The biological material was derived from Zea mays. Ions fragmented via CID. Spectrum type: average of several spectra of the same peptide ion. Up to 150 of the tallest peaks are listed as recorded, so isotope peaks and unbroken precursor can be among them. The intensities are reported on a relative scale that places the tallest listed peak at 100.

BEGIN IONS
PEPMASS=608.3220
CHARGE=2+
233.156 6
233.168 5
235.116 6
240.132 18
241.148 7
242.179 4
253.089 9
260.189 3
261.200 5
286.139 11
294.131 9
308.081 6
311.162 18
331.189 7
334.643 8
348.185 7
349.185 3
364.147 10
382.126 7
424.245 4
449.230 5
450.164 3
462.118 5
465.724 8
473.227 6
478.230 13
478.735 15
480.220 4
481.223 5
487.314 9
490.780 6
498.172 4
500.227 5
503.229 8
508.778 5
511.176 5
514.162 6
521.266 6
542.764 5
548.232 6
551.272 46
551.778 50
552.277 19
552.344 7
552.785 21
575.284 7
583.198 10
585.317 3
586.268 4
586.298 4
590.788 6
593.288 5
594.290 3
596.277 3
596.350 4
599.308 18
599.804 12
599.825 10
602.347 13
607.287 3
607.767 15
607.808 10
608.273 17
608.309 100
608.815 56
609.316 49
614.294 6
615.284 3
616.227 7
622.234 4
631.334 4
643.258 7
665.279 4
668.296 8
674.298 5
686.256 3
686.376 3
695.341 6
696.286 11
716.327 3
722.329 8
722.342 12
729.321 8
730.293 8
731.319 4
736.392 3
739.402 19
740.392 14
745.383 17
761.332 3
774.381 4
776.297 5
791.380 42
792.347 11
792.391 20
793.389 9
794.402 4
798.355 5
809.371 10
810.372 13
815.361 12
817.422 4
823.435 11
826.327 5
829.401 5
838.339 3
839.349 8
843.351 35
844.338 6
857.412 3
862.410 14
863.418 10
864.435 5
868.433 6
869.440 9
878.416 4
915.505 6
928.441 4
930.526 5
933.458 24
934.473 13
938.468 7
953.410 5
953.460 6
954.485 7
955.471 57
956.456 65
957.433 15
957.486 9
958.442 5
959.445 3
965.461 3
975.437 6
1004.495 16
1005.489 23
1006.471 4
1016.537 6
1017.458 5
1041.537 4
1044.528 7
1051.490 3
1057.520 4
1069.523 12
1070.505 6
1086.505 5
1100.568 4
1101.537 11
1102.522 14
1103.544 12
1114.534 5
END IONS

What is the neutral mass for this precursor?
Take the m/z, subtract 1.00728, multiply what remains by 2, and you get 1214.629 Da.

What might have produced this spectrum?
LFSEHDNLLK
Reliability: 0.99
Runners-up: none

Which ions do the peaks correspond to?
| m/z | ion |
|---|---|
| 233.168 | a2 |
| 260.189 | y2 |
| 348.185 | b3 |
| 349.185 | b3 isotope |
| 364.147 | int. FSE |
| 382.126 | int. EHD |
| 478.230 | y8++ |
| 478.735 | b8++ |
| 480.220 | int. HDNL |
| 487.314 | y4 |
| 542.764 | y9-H2O++ |
| 551.778 | y9++ |
| 552.277 | y9++ isotope |
| 552.785 | y9++ 2nd isotope |
| 585.317 | y5-NH3 |
| 586.298 | a5 |
| 596.277 | b5-H2O |
| 599.308 | p-H2O++ |
| 599.804 | p-H2O++ isotope |
| 599.825 | p-NH3++ |
| 602.347 | y5 |
| 608.309 | p++ |
| 608.815 | p++ isotope |
| 609.316 | p++ 2nd isotope |
| 614.294 | b5 |
| 729.321 | b6 |
| 739.402 | y6 |
| 815.361 | a7 |
| 826.327 | b7-NH3 |
| 843.351 | b7 |
| 868.433 | y7 |
| 928.441 | a8 |
| 938.468 | b8-H2O |
| 955.471 | y8 |
| 956.456 | b8 |
| 1041.537 | a9 |
| 1051.490 | b9-H2O |
| 1069.523 | b9 |
| 1102.522 | y9 |

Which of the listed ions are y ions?
y2, y4, y5, y6, y7, y8 and y9.

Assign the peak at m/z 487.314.
m/z 487.314 is y4: the last 4 residues (NLLK), charge 1+.